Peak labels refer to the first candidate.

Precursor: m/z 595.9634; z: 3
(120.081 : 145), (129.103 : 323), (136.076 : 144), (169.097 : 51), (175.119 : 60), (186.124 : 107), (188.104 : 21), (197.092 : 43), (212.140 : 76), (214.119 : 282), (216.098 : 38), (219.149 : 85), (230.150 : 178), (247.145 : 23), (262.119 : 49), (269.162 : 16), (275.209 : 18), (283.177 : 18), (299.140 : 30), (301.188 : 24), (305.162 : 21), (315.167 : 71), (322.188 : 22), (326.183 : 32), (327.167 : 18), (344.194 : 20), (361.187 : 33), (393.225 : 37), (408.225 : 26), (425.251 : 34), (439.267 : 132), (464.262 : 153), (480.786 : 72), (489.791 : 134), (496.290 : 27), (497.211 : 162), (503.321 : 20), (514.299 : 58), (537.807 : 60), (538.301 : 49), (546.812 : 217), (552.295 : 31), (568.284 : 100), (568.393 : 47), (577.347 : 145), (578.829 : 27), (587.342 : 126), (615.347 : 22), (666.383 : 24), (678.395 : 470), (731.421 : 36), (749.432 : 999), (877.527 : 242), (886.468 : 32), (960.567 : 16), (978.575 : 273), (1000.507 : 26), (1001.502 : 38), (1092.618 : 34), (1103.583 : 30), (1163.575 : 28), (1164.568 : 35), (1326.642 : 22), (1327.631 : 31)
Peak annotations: 275.21 y2 +KK; 503.32 y4 +VE; 666.38 y5 +Y; 886.47 y7 +GY; 1000.51 y8 +N; 1163.58 y9 +Y; 1326.64 y10 +Y; 247.15 b2 +VF; 361.19 b3 +N; 129.10 y1-H2O; 219.15 a2; 120.08 immonium F; 136.08 immonium Y
Potential peptides:
#1 VFNVYYNGYYVEKK (0.90)
Molecular formula: C87H120N18O23
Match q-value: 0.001
Cleavage: one end was not made by the enzyme

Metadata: Protease: Asp-N. The spectra come from Orbitrap Exploris 480, and fragmentation was by HCD.